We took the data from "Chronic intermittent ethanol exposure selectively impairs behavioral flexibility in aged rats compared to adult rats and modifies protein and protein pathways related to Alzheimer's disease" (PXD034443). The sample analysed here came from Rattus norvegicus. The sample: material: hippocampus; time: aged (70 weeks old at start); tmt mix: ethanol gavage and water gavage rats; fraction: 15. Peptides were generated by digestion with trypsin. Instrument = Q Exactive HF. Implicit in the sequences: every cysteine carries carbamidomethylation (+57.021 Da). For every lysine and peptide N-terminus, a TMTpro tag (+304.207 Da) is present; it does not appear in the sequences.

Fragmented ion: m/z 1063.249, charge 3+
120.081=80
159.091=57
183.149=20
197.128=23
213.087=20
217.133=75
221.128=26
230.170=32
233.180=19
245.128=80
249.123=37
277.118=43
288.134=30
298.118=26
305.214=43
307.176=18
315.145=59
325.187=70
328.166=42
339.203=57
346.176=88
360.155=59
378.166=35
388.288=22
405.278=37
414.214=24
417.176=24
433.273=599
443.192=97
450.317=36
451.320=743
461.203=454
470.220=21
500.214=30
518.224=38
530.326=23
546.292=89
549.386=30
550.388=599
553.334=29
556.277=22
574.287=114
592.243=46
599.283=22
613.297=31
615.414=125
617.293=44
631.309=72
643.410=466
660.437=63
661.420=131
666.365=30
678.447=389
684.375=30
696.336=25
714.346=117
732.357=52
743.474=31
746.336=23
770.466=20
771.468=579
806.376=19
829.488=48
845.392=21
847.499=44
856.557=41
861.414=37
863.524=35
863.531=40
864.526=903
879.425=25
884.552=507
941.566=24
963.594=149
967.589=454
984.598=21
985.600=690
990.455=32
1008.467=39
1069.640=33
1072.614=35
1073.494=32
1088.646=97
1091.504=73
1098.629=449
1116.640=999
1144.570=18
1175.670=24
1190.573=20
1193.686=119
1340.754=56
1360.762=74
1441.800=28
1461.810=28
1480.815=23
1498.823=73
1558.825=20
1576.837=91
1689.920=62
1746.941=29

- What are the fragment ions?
  y1: 451.32
y2: 550.39
y3: 678.45
y4: 864.53
y5: 963.59
y7: 1193.69
y8: 1340.75
y9: 1441.80
y10: 1498.82
b1: 433.27
b2: 530.33
b3: 643.41
b4: 771.47
b5: 884.55
b6: 985.60
b7: 1116.64
b9: 1360.76
b10: 1461.81
b11: 1576.84
b12: 1689.92
b13: 1746.94
y3-H2O: 660.44
y3-NH3: 661.42
y4-NH3: 847.50
y7-H2O: 1175.67
y10-H2O: 1480.82
b6-H2O: 967.59
b7-H2O: 1098.63
b11-H2O: 1558.83
a1: 405.28
a3: 615.41
a4: 743.47
a5: 856.56
a7: 1088.65
int PF-CO: 217.13
int FT-CO: 221.13
int PF: 245.13
int FT: 249.12
int FE: 277.12
int WQ: 315.15
int PFT-H2O: 328.17
int PIQ: 339.20
int PFT: 346.18
int TFE-H2O: 360.16
int TFE: 378.17
int VWQ: 414.21
int PFTD: 461.20
int PIQIT: 553.33
int PFTDI: 574.29
int PFTDIG: 631.31
int PIQITM: 684.38
Imm-F: 120.08
Imm-W: 159.09
intact tag: 305.21

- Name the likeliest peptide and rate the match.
  QPIQITMPFTDIGTFETVWQVK (0.99)

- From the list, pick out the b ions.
  b1, b2, b3, b4, b5, b6, b7, b9, b10, b11, b12 and b13.

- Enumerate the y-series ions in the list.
  y1, y2, y3, y4, y5, y7, y8, y9 and y10.

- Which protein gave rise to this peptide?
  CB1 cannabinoid receptor-interacting protein 1 (Cnrip1, Q5M7A7), residues 103 to 124.

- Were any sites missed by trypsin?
  No missed sites.